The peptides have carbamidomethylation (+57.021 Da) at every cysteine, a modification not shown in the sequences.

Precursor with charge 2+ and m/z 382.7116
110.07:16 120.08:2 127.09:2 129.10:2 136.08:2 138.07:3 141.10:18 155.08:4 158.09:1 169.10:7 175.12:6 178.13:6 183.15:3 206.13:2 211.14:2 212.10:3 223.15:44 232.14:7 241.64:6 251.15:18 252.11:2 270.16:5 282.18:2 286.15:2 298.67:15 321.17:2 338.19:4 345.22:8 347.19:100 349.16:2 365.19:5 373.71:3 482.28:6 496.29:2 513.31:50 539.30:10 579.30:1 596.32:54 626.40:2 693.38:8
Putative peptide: APGGHLGR
How sure: near certain
PTMs: none; Error: -0.4 ppm; Bonds covered: 7 of 7; Organism: Dictyostelium discoideum; Neutral mass: 763.409 Da; Order taken from the database: none
Ions assigned:
ion	m/z
imm H	110.07
internal PG-28	127.09
a2	141.10
internal PG	155.08
y1-17	158.09
b2	169.10
y1	175.12
internal PGG	212.10
internal HL-28	223.15
y2	232.14
y4^2	241.64
internal HL	251.15
internal GGH	252.11
y5^2	270.16
y6^2	298.67
y3	345.22
y7^2	347.19
internal PGGH	349.16
internal GGHL	365.19
precursor-18^2	373.71
y4	482.28
y5	539.30
y6-17	579.30
y6	596.32
y7	693.38

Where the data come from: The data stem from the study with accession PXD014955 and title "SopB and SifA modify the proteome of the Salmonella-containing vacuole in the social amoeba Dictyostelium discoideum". Organisms in this study: Dictyostelium discoideum and Salmonella enterica subsp. enterica serovar Typhimurium str. 14028S. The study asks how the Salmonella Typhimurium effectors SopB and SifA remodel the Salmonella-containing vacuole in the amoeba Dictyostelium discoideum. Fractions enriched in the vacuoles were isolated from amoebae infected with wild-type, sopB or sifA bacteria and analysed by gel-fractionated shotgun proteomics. Experimental condition: fraction: gel slice 6. Enzyme used for proteolysis: trypsin. Fragmentation was carried out by HCD, with Q Exactive as the instrument.